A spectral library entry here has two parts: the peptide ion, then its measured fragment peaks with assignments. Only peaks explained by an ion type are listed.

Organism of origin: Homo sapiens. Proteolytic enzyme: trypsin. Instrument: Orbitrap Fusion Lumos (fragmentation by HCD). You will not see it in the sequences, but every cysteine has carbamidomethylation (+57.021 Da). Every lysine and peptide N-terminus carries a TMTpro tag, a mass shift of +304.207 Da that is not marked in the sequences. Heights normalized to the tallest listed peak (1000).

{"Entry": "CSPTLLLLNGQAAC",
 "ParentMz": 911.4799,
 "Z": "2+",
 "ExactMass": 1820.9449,
 "peakList": [[179.048, 554, "y1"], [186.087, 75, "int. GQ"], [227.175, 68, "int. LL"], [250.086, 281, "y2"], [257.125, 139, "int. GQA"], [285.156, 87, "int. LNG"], [300.130, 159, "int. NGQ"], [321.123, 119, "y3"], [371.167, 121, "int. NGQA"], [465.245, 186, "b1"], [552.278, 259, "b2"], [732.367, 174, "b4-18"], [750.378, 345, "b4"], [835.467, 119, "a5"], [845.450, 91, "b5-18"], [863.461, 917, "b5"], [948.550, 75, "a6"], [976.545, 1000, "b6"], [1089.628, 597, "b7"], [1090.631, 790, "b7 iso1"], [1202.712, 142, "b8"]]}
Assignment confidence: 99%

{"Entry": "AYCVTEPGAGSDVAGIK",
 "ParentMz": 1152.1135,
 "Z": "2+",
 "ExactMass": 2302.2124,
 "peakList": [[305.214, 223, "intact tag"], [348.257, 109, "a1"], [376.252, 638, "b1"], [451.320, 922, "y1"], [485.198, 87, "int. PGAGSD"], [511.319, 94, "a2"], [539.315, 284, "b2"], [564.405, 188, "y2"], [621.426, 709, "y3"], [671.349, 186, "a3"], [692.463, 420, "y4"], [699.345, 512, "b3"], [770.419, 158, "a4"], [791.530, 339, "y5"], [798.414, 458, "b4"], [899.461, 432, "b5"], [906.557, 106, "y6"], [1000.510, 178, "a6"], [1010.491, 232, "b6-18"], [1028.503, 1000, "b6"], [1050.613, 183, "y8"], [1182.575, 131, "b8"], [1275.721, 988, "y11"], [1404.761, 130, "y12"], [1505.823, 91, "y13"], [1512.698, 127, "b12"], [1513.697, 143, "b12 iso1"]]}
Assignment confidence: 99%

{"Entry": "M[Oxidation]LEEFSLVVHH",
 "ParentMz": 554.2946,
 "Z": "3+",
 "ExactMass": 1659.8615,
 "peakList": [[110.071, 274, "Imm-H"], [120.081, 829, "Imm-F"], [156.077, 510, "y1"], [275.124, 616, "y2-18"], [293.135, 352, "y2"], [452.250, 1000, "b1"], [491.271, 283, "y4"], [565.333, 604, "b2"], [694.376, 409, "b3"], [823.418, 460, "b4"]]}
Assignment confidence: 90%

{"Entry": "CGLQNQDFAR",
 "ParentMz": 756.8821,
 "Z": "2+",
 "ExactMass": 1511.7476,
 "peakList": [[175.118, 391, "y1"], [305.214, 215, "intact tag"], [393.224, 1000, "y3"], [465.244, 157, "b1"], [522.266, 138, "b2"], [635.351, 320, "b3"], [763.407, 324, "b4"], [877.452, 109, "b5"], [1005.507, 122, "b6"], [1048.515, 349, "y9"], [1120.534, 280, "b7"]]}
Assignment confidence: 99%